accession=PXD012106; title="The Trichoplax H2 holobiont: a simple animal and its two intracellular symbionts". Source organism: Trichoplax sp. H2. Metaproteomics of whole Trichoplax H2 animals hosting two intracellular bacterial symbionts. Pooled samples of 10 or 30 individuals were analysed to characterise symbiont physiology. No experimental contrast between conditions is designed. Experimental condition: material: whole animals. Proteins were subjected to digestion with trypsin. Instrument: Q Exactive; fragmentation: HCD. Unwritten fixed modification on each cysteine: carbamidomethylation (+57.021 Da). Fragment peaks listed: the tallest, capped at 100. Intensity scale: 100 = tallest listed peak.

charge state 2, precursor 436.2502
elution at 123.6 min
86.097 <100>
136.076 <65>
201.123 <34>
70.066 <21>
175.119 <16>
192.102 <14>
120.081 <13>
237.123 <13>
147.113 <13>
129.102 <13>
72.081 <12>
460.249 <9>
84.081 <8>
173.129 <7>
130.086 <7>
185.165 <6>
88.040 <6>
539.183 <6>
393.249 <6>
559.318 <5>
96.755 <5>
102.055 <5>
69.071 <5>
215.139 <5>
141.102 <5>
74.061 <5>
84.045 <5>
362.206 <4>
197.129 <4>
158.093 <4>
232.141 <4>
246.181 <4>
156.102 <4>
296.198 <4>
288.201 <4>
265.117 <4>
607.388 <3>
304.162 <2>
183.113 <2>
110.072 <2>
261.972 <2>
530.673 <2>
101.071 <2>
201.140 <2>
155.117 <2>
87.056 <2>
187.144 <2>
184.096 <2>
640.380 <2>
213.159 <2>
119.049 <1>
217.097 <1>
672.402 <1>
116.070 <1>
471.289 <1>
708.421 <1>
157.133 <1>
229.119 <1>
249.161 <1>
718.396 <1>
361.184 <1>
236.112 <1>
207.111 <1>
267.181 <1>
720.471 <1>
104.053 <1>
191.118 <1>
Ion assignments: {"y1": 147.113, "y2": 246.181, "y3": 393.249, "y5": 607.388, "y6": 708.421, "b2": 265.117, "y1-H2O": 129.102, "y1-NH3": 130.086, "a2": 237.123, "internal TI-CO": 187.144, "internal TI-H2O": 197.129, "internal TI": 215.139, "internal TIF": 362.206, "imm(V)": 72.081, "imm(T)": 74.061, "imm(K-NH3)": 84.081, "imm(L/I)": 86.097, "imm(F)": 120.081, "imm(Y)": 136.076}
Candidates:
1. YTTIFVK - 0.95
Modified residues: none | Calculated mass: 870.4851 Da | Error: +0.9 ppm | Bonds covered: 5 of 6 | Protein match: Thioredoxin domain-containing protein 17 (TRIADDRAFT_61314, B3SAM7)